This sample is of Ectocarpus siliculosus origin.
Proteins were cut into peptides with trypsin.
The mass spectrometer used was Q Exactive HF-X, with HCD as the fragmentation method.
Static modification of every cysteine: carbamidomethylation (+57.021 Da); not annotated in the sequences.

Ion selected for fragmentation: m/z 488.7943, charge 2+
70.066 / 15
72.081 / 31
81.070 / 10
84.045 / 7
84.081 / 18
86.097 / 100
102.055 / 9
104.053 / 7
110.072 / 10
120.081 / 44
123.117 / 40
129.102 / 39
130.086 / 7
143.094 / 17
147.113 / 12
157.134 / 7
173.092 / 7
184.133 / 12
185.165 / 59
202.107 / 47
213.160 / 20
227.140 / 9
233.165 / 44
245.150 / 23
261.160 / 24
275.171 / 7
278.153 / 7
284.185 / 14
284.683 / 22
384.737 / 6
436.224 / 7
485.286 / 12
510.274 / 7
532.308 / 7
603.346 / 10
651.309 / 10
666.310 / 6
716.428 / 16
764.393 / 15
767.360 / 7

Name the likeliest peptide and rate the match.
LFLAGSLQK, probability 99%

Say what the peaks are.
86.097 L/I immonium, 120.081 F immonium, 233.165 a2+, 129.102 y1-H2O+, 261.160 b2+, 84.081 K-NH3 immonium, 716.428 y7+, 147.113 y1+, 603.346 y6+, 84.045 Q-NH3 immonium, 130.086 y1-NH3+, 275.171 y2+, 532.308 y5+

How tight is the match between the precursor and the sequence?
The calculated value is m/z 488.7949, and the resulting error is -1.3 ppm.

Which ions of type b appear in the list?
b2.

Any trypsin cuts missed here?
No site was missed.